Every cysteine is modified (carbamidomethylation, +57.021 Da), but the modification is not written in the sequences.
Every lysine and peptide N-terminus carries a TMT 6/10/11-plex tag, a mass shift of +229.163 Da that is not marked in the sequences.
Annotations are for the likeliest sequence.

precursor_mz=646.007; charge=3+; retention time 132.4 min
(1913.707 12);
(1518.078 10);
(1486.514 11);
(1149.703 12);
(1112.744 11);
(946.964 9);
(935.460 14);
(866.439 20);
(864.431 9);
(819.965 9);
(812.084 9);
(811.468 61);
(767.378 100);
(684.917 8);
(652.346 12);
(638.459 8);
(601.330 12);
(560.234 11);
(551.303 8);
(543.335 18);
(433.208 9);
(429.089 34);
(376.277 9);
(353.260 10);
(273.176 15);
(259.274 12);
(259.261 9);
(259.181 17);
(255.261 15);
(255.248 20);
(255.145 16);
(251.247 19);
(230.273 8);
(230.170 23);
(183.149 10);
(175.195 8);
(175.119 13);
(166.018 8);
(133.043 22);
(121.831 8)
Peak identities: y1 175.119, y5 601.330, y7 811.468, b3 551.303, b4 652.346, b5 767.378, b6 866.439, y2-NH3 255.145, immonium C(cam) 133.043, whole tag 230.170
Possible identities:
1) AYSTDVCVPLSELPR	99%
Modifications: only the fixed ones
Elemental formula: C82[13C]4H139N20[15N]O27S
Monoisotopic mass: 1934.9975 Da
Explained intensity: 44%
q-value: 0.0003
Precursor neutral mass: 1934.999 Da
Order not fixed by the main ion series: A1-S3, C7-V8, P9-L10, S11-P14

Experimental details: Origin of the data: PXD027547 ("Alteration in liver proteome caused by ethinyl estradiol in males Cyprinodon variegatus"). Derived from Cyprinodon variegatus. Sample details: run type: fraction series; material: liver; sex: male; TMT mix: 5 ethinyl estradiol 100 ng/L pools and 5 solvent control (DMSO) pools; time: 7 days exposure. Proteins were cut into peptides with trypsin. Instrument used: LTQ Orbitrap Elite.